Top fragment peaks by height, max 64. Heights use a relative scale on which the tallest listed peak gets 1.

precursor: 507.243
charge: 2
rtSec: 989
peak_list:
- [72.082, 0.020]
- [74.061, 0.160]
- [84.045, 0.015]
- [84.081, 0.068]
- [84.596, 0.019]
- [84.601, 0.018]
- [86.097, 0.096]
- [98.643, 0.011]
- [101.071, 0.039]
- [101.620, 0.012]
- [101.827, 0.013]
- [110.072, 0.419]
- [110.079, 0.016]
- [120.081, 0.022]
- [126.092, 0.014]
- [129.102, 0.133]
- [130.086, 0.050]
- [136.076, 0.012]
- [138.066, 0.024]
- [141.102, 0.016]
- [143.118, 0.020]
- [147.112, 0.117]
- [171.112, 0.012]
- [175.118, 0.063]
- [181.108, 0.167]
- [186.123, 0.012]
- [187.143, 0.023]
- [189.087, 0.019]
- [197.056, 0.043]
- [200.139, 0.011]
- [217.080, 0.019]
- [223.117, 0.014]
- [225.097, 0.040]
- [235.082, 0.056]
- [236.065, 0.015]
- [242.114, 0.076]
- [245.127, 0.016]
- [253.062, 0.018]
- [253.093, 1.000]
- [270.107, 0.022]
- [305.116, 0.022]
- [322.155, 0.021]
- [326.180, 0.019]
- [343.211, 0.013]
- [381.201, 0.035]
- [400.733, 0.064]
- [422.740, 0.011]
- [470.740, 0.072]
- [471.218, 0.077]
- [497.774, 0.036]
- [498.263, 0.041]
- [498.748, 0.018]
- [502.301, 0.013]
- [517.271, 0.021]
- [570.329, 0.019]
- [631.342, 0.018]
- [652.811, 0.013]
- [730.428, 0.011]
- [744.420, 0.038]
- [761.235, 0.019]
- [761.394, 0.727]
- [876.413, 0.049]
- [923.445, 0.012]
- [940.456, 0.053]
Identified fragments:
m/z 110.072: immonium H
m/z 120.081: immonium F
m/z 175.118: y1
m/z 225.097: a2
m/z 235.082: b2-H2O
m/z 245.127: internal PF
m/z 253.093: b2
m/z 322.155: a3
m/z 326.180: y3-NH3
m/z 343.211: y3
m/z 381.201: y7²⁺
m/z 517.271: y5
m/z 761.394: y7
m/z 876.413: y8
Possible sequences: {"HDPFSSPAR": 0.95}
Mods: none
Elemental formula: C44H64N14O14
Share of listed intensity explained: 57%
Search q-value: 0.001
Source protein: Vinculin (PSYICH_LOCUS3225, A0A9P0G8R2)
Location: 96-104

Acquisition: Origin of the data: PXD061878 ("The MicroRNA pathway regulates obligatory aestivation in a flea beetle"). Sample: Psylliodes chrysocephalus. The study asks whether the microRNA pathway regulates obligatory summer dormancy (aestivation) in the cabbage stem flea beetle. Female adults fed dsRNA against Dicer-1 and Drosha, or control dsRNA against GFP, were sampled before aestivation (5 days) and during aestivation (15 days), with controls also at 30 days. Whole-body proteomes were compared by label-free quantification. Sample details: material: whole body, adult females (pool of 4). Protein cleavage by trypsin. Acquisition details: instrument Q Exactive, fragmentation HCD.